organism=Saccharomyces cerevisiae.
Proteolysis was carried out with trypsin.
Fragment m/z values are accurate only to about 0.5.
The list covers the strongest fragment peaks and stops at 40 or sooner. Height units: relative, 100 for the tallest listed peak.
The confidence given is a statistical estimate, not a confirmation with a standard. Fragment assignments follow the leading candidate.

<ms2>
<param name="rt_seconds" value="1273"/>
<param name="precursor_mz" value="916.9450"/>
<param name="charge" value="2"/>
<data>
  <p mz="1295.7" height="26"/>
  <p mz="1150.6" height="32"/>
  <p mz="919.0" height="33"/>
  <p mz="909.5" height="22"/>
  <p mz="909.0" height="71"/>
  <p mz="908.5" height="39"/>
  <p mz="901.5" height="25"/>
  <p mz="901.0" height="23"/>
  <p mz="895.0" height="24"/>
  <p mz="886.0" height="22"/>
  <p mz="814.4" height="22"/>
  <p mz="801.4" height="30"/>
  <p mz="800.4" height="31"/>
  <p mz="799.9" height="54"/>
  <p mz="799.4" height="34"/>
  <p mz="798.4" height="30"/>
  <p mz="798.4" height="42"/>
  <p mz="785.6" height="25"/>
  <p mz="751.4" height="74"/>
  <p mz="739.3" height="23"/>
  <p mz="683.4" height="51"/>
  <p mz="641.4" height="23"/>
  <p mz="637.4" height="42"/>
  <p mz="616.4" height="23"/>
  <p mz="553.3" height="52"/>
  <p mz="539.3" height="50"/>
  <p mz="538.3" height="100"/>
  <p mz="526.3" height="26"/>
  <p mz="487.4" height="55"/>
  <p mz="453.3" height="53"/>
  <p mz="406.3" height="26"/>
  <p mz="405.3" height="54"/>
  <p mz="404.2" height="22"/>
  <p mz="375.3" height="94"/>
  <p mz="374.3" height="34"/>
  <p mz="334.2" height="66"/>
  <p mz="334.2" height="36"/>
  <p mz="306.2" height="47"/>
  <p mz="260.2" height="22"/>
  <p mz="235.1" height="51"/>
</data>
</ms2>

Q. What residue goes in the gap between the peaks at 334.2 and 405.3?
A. Spacing 71.1 -> alanine (A), residue mass 71.0.

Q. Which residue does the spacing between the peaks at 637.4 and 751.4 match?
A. Between the peaks lies a gap of 114.0, matching asparagine (N), for which the residue mass is 114.0.

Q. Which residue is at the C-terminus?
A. It is lysine (K).

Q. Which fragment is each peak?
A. 260.2 -> y2 +LK; 375.3 -> y3 +D; 538.3 -> y4 +Y; 637.4 -> y5 +V; 751.4 -> y6 +N; 1150.6 -> y10; 641.4 -> y11^2+ +M; 799.9 -> y14^2+ +VAF; 235.1 -> b2 +YA; 334.2 -> b3 +V; 405.3 -> b4 +A; 683.4 -> b6 +FM; 798.4 -> b7 +D; 1295.7 -> b12; 306.2 -> a3

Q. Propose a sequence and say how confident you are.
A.
  YAVAFMDGQVNVYDLK (near certain, 99%)

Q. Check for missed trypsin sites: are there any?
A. Count: 0.

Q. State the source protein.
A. SIR4-interacting protein SIF2 (SIF2, P38262), residues 457 to 472.

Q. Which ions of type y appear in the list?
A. y2, y3, y4, y5, y6, y10, y11 and y14.